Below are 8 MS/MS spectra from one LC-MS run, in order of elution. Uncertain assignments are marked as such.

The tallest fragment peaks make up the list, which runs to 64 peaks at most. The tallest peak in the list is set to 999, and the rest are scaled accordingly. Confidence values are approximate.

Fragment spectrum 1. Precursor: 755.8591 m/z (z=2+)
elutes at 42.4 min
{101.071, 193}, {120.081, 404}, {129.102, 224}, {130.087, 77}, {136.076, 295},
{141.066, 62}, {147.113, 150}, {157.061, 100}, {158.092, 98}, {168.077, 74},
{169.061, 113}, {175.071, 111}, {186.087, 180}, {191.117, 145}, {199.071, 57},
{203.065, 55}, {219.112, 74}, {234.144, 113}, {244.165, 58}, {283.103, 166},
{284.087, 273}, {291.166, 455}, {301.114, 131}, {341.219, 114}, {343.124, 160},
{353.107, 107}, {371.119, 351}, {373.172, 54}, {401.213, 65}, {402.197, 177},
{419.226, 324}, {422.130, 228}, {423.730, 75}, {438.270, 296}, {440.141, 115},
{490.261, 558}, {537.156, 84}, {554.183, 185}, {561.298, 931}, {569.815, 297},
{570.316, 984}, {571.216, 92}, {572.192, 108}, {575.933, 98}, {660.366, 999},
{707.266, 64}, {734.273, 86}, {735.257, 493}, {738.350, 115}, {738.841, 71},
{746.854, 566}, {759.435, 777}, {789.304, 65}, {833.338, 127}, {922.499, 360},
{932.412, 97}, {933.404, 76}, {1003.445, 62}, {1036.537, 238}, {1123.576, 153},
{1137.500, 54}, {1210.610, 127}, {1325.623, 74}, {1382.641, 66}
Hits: {"QGDSSNYVVAAQGSK": 0.99}
Chemical formula: C62H99N19O25
Error: -1.5 ppm
Peaks accounted for: a1 at 101.071; y1-H2O at 129.102; y1-NH3 at 130.087; imm Y at 136.076; y1 at 147.113; internal SS-H2O at 157.061; a2 at 158.092; b2-H2O at 168.077; b2-NH3 at 169.061; internal SS at 175.071; b2 at 186.087; internal DS at 203.065; y2 at 234.144; b3-H2O at 283.103; b3-NH3 at 284.087; y3 at 291.166; b3 at 301.114; internal VVAA at 341.219; b4-NH3 at 371.119; y4-H2O at 401.213; y4-NH3 at 402.197; y4 at 419.226; y5 at 490.261; y6 at 561.298; b6-H2O at 571.216; b6-NH3 at 572.192; y7 at 660.366; b7-H2O at 734.273; b7-NH3 at 735.257; precursor-H2O²⁺ at 746.854; y8 at 759.435; b8-H2O at 833.338; y9 at 922.499; b9-H2O at 932.412; b10-H2O at 1003.445; y10 at 1036.537; y11 at 1123.576; y12 at 1210.610; y13 at 1325.623; y14 at 1382.641

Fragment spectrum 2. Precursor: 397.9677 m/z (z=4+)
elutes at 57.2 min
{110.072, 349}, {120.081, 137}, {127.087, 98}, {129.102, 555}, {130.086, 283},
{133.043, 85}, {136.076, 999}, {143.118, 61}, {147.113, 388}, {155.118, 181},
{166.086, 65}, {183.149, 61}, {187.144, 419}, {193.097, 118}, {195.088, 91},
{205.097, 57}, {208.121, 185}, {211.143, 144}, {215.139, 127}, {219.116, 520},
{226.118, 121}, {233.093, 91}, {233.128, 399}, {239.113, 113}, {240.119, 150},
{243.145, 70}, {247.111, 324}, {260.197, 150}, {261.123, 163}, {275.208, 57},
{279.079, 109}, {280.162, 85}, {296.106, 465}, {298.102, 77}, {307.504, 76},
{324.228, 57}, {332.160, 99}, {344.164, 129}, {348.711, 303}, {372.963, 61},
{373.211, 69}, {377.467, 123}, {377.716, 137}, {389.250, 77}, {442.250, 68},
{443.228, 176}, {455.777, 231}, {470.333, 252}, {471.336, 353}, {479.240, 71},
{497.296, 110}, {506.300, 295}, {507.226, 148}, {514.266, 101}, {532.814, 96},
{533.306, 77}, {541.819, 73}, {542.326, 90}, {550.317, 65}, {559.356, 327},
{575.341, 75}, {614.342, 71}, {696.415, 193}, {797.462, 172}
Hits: {"M(ox)VPYATLTHGLNKK": 0.99}
Chemical formula: C71H117N19O20S
Error: -1.6 ppm
Taxon: Aedes aegypti
Peaks accounted for: imm H at 110.072; y1-H2O at 129.102; y1-NH3 at 130.086; imm Y at 136.076; y1 at 147.113; internal TL-CO at 187.144; internal HG at 195.088; internal TL at 215.139; a2 at 219.116; internal PY-CO at 233.128; internal TH at 239.113; internal NK at 243.145; b2 at 247.111; internal PY at 261.123; y2 at 275.208; internal PYA at 332.160; b3 at 344.164; y6²⁺ at 348.711; y3 at 389.250; b4-CH4SO at 443.228; y8²⁺ at 455.777; y9-H2O²⁺ at 497.296; y9²⁺ at 506.300; b4 at 507.226; b5-CH4SO at 514.266; y10-H2O²⁺ at 532.814; y10-NH3²⁺ at 533.306; y10²⁺ at 541.819; y5-NH3 at 542.326; y5 at 559.356; y11-H2O²⁺ at 614.342; y6 at 696.415; y7 at 797.462

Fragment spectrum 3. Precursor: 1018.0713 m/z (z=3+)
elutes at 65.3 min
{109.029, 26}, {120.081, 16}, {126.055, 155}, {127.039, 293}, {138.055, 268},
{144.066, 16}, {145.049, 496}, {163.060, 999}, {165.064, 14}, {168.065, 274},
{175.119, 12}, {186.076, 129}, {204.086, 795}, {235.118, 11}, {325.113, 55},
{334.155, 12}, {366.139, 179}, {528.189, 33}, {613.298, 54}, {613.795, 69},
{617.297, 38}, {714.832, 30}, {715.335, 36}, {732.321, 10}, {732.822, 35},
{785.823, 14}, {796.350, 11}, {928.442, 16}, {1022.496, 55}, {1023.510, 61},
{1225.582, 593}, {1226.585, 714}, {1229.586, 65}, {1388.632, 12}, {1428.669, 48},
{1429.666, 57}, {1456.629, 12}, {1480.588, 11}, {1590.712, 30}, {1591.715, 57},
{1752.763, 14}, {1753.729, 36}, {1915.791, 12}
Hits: {"GPNGEVTC(cam)PILM(ox)EC(cam)DC(cam)PC(cam)C(cam)GQRGHTM": 0.55}
Peaks accounted for: no ion series assigned

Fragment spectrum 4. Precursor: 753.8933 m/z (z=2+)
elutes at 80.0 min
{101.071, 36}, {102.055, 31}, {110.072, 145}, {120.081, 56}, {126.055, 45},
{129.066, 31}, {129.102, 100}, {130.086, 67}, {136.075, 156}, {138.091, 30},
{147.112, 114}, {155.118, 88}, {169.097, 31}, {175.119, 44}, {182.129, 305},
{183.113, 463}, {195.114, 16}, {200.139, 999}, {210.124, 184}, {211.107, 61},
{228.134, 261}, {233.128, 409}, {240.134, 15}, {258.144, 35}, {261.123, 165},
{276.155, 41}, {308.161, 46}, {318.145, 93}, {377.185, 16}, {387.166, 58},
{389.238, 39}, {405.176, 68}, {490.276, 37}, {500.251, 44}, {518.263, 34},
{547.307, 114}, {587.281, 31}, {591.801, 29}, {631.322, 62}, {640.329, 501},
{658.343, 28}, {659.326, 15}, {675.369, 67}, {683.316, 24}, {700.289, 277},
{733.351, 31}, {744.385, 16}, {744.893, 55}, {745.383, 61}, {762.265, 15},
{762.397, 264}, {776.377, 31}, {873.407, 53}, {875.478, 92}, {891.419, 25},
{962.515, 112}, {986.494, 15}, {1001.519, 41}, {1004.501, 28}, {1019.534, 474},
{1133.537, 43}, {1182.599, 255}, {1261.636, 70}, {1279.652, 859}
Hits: {"QVPYGSLSQGTLEK": 0.99}
Chemical formula: C66H107N17O23
Error: -0.3 ppm
Taxon: Aedes aegypti
Peaks accounted for: a1 at 101.071; imm E at 102.055; y1-H2O at 129.102; y1-NH3 at 130.086; imm Y at 136.075; y1 at 147.112; a2 at 200.139; b2-H2O at 210.124; b2-NH3 at 211.107; b2 at 228.134; internal PY-CO at 233.128; y2-H2O at 258.144; internal PY at 261.123; y2 at 276.155; b3-NH3 at 308.161; internal PYG at 318.145; y3 at 389.238; internal PYGS at 405.176; internal PYGSL at 518.263; y5 at 547.307; y11²⁺ at 591.801; y12-H2O²⁺ at 631.322; y12²⁺ at 640.329; y6-NH3 at 658.343; y6 at 675.369; y7-H2O at 744.385; precursor-H2O²⁺ at 744.893; b7 at 745.383; y7 at 762.397; y8 at 875.478; y9 at 962.515; y10-H2O at 1001.519; y10 at 1019.534; y11 at 1182.599; y12-H2O at 1261.636; y12 at 1279.652

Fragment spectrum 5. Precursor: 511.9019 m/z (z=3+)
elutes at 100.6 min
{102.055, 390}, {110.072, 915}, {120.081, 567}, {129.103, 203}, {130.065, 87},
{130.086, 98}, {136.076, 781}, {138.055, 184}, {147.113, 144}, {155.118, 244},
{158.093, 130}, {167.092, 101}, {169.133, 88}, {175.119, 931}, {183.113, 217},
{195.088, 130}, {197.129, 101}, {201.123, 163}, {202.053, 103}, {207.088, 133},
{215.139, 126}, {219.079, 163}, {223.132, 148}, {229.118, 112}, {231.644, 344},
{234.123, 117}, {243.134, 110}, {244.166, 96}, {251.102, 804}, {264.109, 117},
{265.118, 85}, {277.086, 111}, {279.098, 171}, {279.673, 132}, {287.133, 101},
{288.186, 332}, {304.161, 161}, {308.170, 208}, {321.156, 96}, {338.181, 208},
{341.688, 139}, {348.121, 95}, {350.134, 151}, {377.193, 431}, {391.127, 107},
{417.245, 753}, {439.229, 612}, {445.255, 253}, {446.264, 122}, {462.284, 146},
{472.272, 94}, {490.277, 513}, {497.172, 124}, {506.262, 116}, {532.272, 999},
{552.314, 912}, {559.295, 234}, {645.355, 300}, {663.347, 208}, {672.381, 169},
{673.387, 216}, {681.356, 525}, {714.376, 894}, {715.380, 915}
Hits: {"DYAM(ox)ENLELTYR": 0.99}
Chemical formula: C66H100N16O24S
Error: +1.4 ppm
Peaks accounted for: imm E at 102.055; imm Y at 136.076; y1-NH3 at 158.093; y1 at 175.119; a2 at 251.102; b2 at 279.098; y2-NH3 at 321.156; y2 at 338.181; internal AM(ox)E at 348.121; b3 at 350.134; internal M(ox)EN at 391.127; y3 at 439.229; b4 at 497.172; y4 at 552.314; y5-H2O at 663.347; y5 at 681.356

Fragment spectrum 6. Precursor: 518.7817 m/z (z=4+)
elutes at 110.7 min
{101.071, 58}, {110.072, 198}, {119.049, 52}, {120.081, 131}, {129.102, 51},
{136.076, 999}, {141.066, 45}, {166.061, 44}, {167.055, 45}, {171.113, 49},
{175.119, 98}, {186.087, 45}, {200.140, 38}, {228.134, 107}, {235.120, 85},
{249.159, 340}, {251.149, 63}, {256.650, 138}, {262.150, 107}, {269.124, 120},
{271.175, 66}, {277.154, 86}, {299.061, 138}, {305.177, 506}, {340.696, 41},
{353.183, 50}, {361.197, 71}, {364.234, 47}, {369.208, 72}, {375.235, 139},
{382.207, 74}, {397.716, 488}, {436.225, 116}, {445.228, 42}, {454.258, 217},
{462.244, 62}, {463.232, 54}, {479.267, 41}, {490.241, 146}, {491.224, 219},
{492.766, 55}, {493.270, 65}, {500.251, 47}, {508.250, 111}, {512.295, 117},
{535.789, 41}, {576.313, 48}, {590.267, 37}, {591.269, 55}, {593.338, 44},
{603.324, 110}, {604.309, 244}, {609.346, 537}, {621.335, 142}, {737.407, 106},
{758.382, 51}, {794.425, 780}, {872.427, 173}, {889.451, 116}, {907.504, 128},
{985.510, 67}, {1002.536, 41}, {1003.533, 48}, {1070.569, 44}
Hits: {"QEIHLPGNLYIGGAPHLSR": 0.99}
Chemical formula: C93H146N28O26
Error: +0.7 ppm
Peaks accounted for: a1 at 101.071; imm H at 110.072; imm Y at 136.076; internal IG at 171.113; y1 at 175.119; internal GGA at 186.087; internal NL-CO at 200.140; internal NL at 228.134; internal PH at 235.120; internal LY-CO at 249.159; internal IH at 251.149; y4²⁺ at 256.650; y2 at 262.150; internal PGN at 269.124; internal LY at 277.154; y5²⁺ at 305.177; y6²⁺ at 340.696; b3-H2O at 353.183; internal IHL at 364.234; y7²⁺ at 369.208; y3 at 375.235; internal LPGN at 382.207; y8²⁺ at 397.716; b8-H2O²⁺ at 436.225; b8²⁺ at 445.228; y9²⁺ at 454.258; b4-H2O at 490.241; b4-NH3 at 491.224; b9-H2O²⁺ at 492.766; b9-H2O²⁺+i at 493.270; b4 at 508.250; y4 at 512.295; y10²⁺ at 535.789; a5 at 593.338; b5-H2O at 603.324; b5-NH3 at 604.309; y5 at 609.346; b5 at 621.335; y7 at 737.407; b7-NH3 at 758.382; y8 at 794.425; b8-NH3 at 872.427; b8 at 889.451; y9 at 907.504; b9-NH3 at 985.510; b9 at 1002.536; b9+i at 1003.533; y10 at 1070.569

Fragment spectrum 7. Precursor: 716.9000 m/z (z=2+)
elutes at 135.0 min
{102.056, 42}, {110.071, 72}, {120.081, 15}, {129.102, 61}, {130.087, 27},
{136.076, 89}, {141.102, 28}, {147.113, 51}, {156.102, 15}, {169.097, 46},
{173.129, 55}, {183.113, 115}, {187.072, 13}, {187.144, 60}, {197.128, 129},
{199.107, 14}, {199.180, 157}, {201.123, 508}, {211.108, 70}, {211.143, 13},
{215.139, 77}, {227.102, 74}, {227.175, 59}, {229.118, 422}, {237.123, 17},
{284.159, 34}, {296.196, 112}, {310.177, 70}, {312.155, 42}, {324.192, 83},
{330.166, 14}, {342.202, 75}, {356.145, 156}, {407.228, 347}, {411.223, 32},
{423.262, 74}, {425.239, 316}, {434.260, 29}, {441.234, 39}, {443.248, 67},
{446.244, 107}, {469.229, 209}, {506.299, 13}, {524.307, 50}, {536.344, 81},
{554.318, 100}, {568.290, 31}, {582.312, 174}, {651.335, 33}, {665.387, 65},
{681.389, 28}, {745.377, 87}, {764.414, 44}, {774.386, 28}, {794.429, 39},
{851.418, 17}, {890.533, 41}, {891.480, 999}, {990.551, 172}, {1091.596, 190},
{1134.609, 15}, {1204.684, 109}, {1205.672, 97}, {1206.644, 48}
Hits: {"EVLTVPEELLYK": 0.99}
Chemical formula: C67H109N13O21
Error: -0.5 ppm
Taxon: Aedes aegypti
Peaks accounted for: a1 at 102.056; y1-H2O at 129.102; y1-NH3 at 130.087; imm Y at 136.076; y1 at 147.113; internal LT-CO at 187.144; internal VP at 197.128; internal PE-CO at 199.107; internal LL-CO at 199.180; a2 at 201.123; b2-H2O at 211.108; internal LT at 215.139; internal PE at 227.102; internal LL at 227.175; b2 at 229.118; y2 at 310.177; b3-H2O at 324.192; b3 at 342.202; internal PEE at 356.145; y3 at 423.262; b4-H2O at 425.239; b4 at 443.248; y7²⁺ at 446.244; internal PEEL at 469.229; b5-H2O at 524.307; y4 at 536.344; internal PEELL at 582.312; y5 at 665.387; internal PEELLY at 745.377; y6 at 794.429; y7 at 891.480; y8 at 990.551; y9 at 1091.596; y10 at 1204.684

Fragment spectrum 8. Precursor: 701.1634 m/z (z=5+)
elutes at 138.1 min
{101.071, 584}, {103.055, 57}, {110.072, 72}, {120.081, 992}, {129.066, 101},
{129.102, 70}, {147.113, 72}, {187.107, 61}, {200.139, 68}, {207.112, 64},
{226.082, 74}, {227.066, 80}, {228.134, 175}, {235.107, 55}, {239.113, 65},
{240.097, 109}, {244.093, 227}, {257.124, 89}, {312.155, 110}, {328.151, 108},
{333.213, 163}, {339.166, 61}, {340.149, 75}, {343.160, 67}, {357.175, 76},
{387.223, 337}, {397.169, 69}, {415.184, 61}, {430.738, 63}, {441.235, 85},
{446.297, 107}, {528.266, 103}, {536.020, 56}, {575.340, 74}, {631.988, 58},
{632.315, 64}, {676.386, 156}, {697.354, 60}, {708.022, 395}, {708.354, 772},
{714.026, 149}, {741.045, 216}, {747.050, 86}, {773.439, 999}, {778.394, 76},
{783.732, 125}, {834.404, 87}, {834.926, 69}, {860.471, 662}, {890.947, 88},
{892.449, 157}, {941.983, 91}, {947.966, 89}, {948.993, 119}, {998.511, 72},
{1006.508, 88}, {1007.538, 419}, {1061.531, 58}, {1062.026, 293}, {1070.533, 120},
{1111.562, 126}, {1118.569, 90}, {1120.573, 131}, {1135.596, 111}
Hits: {"QDIGSTIHADKDKFQINLDVQQFSPTEISVK": 0.90}
Chemical formula: C154H245N41O52
Error: +0.5 ppm
Taxon: Aedes aegypti
Peaks accounted for: a1 at 101.071; imm H at 110.072; imm F at 120.081; y1-H2O at 129.102; y1 at 147.113; internal SV at 187.107; internal IN-CO at 200.139; internal FS-CO at 207.112; b2-H2O at 226.082; b2-NH3 at 227.066; internal IN at 228.134; internal FS at 235.107; b2 at 244.093; internal QQ at 257.124; internal PTE at 328.151; y3 at 333.213; b3-H2O at 339.166; b3-NH3 at 340.149; internal NLD at 343.160; b3 at 357.175; y7²⁺ at 387.223; b4-NH3 at 397.169; internal SPTE at 415.184; y8²⁺ at 430.738; internal PTEI at 441.235; y4 at 446.297; internal PTEIS at 528.266; y5 at 575.340; y6 at 676.386; b7-H2O at 697.354; b19³⁺ at 714.026; b20³⁺ at 747.050; y7 at 773.439; b8-H2O at 834.404; y8 at 860.471; b16-NH3²⁺ at 890.947; b17-NH3²⁺ at 947.966; y9 at 1007.538; b19-H2O²⁺ at 1061.531; b19-NH3²⁺ at 1062.026; b19²⁺ at 1070.533; b20-NH3²⁺ at 1111.562; y10-NH3 at 1118.569; y10 at 1135.596

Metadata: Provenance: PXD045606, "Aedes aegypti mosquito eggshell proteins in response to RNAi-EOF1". The sample derives from Aedes aegypti aegypti. Experimental condition: material: eggshell from mature ovarian follicles; extract: 6 M guanidine hydrochloride extraction, gel band; time: 4 days after blood meal. The protease used was trypsin. The spectra were recorded on Q Exactive Plus.